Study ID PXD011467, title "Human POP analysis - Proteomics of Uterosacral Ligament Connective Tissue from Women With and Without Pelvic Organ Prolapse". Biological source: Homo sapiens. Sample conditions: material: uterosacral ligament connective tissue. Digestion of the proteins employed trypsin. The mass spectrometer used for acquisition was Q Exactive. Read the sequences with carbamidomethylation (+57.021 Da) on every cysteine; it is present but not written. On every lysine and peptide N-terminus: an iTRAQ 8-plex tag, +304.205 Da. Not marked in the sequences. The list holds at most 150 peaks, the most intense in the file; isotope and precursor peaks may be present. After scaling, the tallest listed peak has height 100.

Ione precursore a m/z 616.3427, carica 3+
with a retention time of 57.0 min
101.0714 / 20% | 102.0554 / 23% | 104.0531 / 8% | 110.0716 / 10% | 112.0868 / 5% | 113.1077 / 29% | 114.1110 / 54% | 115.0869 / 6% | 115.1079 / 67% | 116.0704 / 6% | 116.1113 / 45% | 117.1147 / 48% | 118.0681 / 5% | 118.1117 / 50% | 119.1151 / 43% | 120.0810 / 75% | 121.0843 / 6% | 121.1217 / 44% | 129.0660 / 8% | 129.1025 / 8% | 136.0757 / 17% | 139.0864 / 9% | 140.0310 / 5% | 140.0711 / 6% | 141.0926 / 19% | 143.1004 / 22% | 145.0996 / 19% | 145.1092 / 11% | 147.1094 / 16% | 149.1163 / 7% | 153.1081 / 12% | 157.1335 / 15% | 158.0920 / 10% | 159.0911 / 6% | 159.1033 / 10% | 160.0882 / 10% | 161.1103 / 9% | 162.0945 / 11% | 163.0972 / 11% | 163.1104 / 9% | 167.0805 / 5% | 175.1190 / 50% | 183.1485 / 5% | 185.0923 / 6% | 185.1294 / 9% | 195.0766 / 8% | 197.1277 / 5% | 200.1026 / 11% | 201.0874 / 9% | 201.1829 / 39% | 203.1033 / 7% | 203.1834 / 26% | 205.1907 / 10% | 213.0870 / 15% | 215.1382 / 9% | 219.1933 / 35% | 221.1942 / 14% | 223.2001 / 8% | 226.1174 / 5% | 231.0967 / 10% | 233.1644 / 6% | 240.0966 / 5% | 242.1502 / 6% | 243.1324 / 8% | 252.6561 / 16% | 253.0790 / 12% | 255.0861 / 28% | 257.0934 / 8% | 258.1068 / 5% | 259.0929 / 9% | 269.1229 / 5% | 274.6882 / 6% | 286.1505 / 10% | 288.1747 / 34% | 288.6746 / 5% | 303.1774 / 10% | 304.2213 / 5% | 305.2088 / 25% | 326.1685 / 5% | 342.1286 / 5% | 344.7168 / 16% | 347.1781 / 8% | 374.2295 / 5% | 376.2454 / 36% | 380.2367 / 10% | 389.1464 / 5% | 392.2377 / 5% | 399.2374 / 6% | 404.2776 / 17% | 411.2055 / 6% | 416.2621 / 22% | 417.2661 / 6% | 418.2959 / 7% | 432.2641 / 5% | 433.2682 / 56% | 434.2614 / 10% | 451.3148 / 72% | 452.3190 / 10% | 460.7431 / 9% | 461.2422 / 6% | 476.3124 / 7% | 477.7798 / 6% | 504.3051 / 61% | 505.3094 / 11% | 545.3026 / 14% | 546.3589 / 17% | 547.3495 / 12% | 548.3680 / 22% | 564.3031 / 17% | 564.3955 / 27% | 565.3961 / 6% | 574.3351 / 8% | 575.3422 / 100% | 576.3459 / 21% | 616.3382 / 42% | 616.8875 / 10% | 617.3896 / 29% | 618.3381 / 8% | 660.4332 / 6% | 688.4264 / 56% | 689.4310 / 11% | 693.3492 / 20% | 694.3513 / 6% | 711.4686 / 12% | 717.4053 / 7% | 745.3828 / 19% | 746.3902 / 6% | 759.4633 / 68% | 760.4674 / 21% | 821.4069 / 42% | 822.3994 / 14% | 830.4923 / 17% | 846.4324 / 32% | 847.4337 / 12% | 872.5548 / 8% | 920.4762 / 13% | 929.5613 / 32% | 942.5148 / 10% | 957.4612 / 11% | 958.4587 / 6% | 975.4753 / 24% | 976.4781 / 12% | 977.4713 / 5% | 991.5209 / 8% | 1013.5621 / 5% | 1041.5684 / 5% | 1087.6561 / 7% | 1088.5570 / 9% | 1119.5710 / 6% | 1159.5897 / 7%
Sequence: AQALAIETEAELQR
Reliability: 0.99
Theoretical neutral mass: 1846.0103 Da
Error: -2.2 ppm
Intensity explained: 44%
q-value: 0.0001
Source protein: Major vault protein (MVP, Q14764)
Measured neutral mass: 1846.006 Da
Order not fixed by the main ion series: E9-A10
Peak annotations: 575.3422 [b3], 759.4633 [b5], 115.1079 [reporter ion], 504.3051 [b2], 688.4264 [b4], 114.1110 [reporter ion], 175.1190 [y1], 118.1117 [reporter ion], 117.1147 [reporter ion], 116.1113 [reporter ion], 121.1217 [reporter ion], 119.1151 [reporter ion], 376.2454 [b1], 846.4324 [y7], 113.1077 [reporter ion], 975.4753 [y8], 102.0554 [Imm-E], 416.2621 [y3], 576.3459 [b3 iso1], 760.4674 [b5 iso1], 101.0714 [Imm-Q], 745.3828 [y6], 545.3026 [y4], 547.3495 [a3], 847.4337 [y7 iso1], 976.4781 [y8 iso1], 957.4612 [y8-H2O], 689.4310 [b4 iso1], 505.3094 [b2 iso1], 286.1505 [y2-NH3], 303.1774 [y2], 158.0920 [y1-NH3], 1088.5570 [y9], 872.5548 [b6], 1159.5897 [y10], 476.3124 [a2], 660.4332 [a4], 399.2374 [y3-NH3], 958.4587 [y8-H2O iso1], 417.2661 [y3 iso1], 746.3902 [y6 iso1], 112.0868 [Imm-R-NH3]